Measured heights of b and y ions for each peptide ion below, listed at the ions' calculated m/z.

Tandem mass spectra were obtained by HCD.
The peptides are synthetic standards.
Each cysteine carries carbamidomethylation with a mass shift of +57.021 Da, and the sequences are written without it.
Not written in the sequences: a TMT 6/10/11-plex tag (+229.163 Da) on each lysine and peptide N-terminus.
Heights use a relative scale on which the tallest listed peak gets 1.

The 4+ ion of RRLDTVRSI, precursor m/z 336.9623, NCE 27
```text
132.102 | 0.01 [y1]
181.462 | 0.03 [b2^3+]
219.134 | 0.01 [y2]
257.499 | 1.00 [b4^3+]
271.690 | 0.03 [b2^2+]
291.182 | 0.02 [b5^3+]
375.235 | 0.08 [y3]
376.238 | 0.02 [b7^3+]
385.745 | 0.03 [b4^2+]
405.249 | 0.04 [b8^3+]
474.303 | 0.04 [y4]
575.351 | 0.24 [y5]
```

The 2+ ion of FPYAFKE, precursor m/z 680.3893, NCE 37
```text
377.239 | 1.00 [b1]
474.291 | 0.05 [b2]
492.274 | 0.04 [y6^2+]
505.318 | 0.25 [y2]
606.863 | 0.05 [b6^2+]
637.355 | 0.10 [b3]
652.387 | 0.26 [y3]
708.392 | 0.12 [b4]
723.424 | 0.26 [y4]
855.460 | 0.07 [b5]
886.487 | 0.11 [y5]
983.540 | 0.87 [y6]
```

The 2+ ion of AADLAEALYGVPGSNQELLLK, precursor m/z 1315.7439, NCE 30
```text
301.207 | 0.04 [b1]
372.244 | 0.04 [b2]
376.276 | 0.18 [y1]
487.271 | 0.25 [b3]
489.360 | 0.12 [y2]
600.355 | 0.11 [b4]
602.444 | 0.09 [y3]
664.393 | 0.02 [y10^2+]
671.393 | 0.14 [b5]
715.528 | 0.07 [y4]
800.435 | 0.24 [b6]
844.570 | 0.03 [y5]
871.472 | 0.33 [b7]
972.629 | 0.03 [y6]
984.556 | 0.41 [b8]
1086.672 | 0.03 [y7]
1147.620 | 0.29 [b9]
1173.704 | 0.03 [y8]
1204.641 | 0.31 [b10]
1230.725 | 0.04 [y9]
1303.710 | 0.66 [b11]
1327.778 | 1.00 [y10]
1426.847 | 0.05 [y11]
1483.868 | 0.18 [y12]
1646.932 | 0.11 [y13]
1760.016 | 0.04 [y14]
1831.053 | 0.04 [y15]
1960.095 | 0.01 [y16]
```